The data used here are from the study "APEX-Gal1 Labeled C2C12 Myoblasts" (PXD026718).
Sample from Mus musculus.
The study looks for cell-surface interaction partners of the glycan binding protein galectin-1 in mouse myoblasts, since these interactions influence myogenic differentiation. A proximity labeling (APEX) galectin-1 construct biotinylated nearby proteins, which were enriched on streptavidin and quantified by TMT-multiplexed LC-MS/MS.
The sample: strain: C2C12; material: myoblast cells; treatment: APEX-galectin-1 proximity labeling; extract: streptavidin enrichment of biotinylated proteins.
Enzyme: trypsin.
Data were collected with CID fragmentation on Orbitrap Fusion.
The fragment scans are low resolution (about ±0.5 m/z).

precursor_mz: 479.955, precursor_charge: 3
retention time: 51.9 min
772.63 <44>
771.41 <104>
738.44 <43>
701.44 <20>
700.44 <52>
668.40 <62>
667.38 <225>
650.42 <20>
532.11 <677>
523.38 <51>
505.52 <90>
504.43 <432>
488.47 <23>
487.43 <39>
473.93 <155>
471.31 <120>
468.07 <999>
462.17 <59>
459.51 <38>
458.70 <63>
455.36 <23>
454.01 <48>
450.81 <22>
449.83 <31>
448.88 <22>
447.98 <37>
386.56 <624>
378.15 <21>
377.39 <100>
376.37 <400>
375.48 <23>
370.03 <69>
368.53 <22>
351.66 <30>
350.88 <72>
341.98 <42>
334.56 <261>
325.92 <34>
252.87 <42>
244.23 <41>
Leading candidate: K(+229.16)PSSAAYQK(+229.16)
Chance of being right: 0.70
Lower-ranked matches: (+229.16)-KPSSAAYQK(+229.16) (0.15); something unlisted (0.15)
Same sequence; the site is what is uncertain.
Species: Mus musculus
Identified fragments (first sequence):
* 376.37 = y(1) +K(+229.16)
* 504.43 = y(2) +Q
* 667.38 = y(3) +Y
* 334.56 = y(3)^2+
* 738.44 = y(4) +A
* 455.36 = b(2) +K(+229.16)P
* 700.44 = b(5) +SSA
* 350.88 = b(5)^2+
* 771.41 = b(6) +A
* 386.56 = b(6)^2+
* 468.07 = b(7)^2+ +Y
* 532.11 = b(8)^2+ +Q
* 650.42 = y(3)-17
* 473.93 = parent-18^3+
* 377.39 = y(1) isotope
* 505.52 = y(2) isotope
* 668.40 = y(3) isotope
* 701.44 = b(5) isotope